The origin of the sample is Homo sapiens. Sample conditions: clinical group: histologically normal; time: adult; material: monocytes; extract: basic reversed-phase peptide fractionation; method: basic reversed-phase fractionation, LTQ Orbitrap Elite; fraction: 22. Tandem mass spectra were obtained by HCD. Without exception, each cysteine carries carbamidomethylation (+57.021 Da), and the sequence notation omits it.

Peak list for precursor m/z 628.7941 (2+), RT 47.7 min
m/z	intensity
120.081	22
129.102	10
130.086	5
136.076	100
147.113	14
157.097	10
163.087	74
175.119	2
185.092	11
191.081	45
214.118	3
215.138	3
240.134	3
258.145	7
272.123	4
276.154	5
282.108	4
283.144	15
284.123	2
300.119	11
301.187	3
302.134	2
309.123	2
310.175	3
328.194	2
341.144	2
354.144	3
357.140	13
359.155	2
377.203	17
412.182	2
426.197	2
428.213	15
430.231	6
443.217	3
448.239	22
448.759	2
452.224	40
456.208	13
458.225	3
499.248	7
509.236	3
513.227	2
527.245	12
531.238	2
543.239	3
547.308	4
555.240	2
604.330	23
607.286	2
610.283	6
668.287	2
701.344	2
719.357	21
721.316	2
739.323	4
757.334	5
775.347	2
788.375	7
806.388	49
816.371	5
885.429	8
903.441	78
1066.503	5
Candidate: [Carbamyl]-FYPSDGVATEK
Certainty: 99%
Chemical formula: C56H81N13O20 | Calculated monoisotopic mass: 1255.5721 Da | Intensity explained: 86% | Protein match: Transketolase (TKT, P29401) | Location: 446-456 | Residues the ladder does not order: none
Labelled peaks: y1 147.11; y2 276.15; y3 377.20; y4 448.24; y5 547.31; y6 604.33; y7 719.36; y8 806.39; y9 903.44; y9++ 452.22; y10 1066.50; b1 191.08; b2 354.14; y1-H2O 129.10; y1-NH3 130.09; y2-H2O 258.15; y4-H2O 430.23; y7-H2O 701.34; y8-H2O 788.38; y9-H2O 885.43; y9-H2O++ 443.22; a1 163.09; internal-GV 157.10; internal-PS 185.09; internal-DGV 272.12; internal-PSD-H2O 282.11; internal-ATE-H2O 284.12; internal-PSD 300.12; internal-ATE 302.13; internal-PSDG 357.14; internal-SDGV 359.16; internal-PSDGV 456.21; internal-PSDGVA 527.25; immonium F 120.08; immonium Y 136.08